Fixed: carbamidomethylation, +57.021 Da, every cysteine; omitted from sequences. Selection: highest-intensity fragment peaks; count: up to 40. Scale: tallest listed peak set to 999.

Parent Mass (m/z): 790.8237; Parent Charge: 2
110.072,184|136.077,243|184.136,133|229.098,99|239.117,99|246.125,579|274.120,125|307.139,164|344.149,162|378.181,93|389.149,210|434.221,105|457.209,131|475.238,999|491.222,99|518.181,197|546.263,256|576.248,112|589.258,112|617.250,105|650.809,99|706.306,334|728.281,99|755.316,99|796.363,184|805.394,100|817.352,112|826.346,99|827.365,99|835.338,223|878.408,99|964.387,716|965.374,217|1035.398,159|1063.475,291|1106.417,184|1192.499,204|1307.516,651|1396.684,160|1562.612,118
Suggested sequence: CLDEVEECAPACK
Confidence: near certain
Calculated mass: 1579.6317 Da
Intensity explained: 62%
Cleavages seen: 10 of 12
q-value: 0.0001
Neutral mass: 1579.633 Da
Order not shown by the fragments: C1-L2, C12-K13
Annotation: y2 (307.139) | y3 (378.181) | y4 (475.238) | y5 (546.263) | y6 (706.306) | y7 (835.338) | y8 (964.387) | y9 (1063.475) | y10 (1192.499) | y11 (1307.516) | b2 (274.120) | b3 (389.149) | b5 (617.250) | b9 (1106.417) | b6-H2O (728.281) | a2 (246.125)

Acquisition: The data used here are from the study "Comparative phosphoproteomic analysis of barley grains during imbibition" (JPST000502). The study asks how after-ripening, which reduces grain dormancy, changes phosphosignaling in barley embryos during water imbibition. Freshly harvested and after-ripened half-grains were imbibed for 0, 1, 3 and 10 h, and the phosphoproteomes of the dissected embryos were compared. The sample: organism: Hordeum vulgare; strain: Golden Promise; material: embryo; extract: phosphopeptide enrichment (HAMMOC, titania). The proteins were cleaved with trypsin. Run on TripleTOF 5600.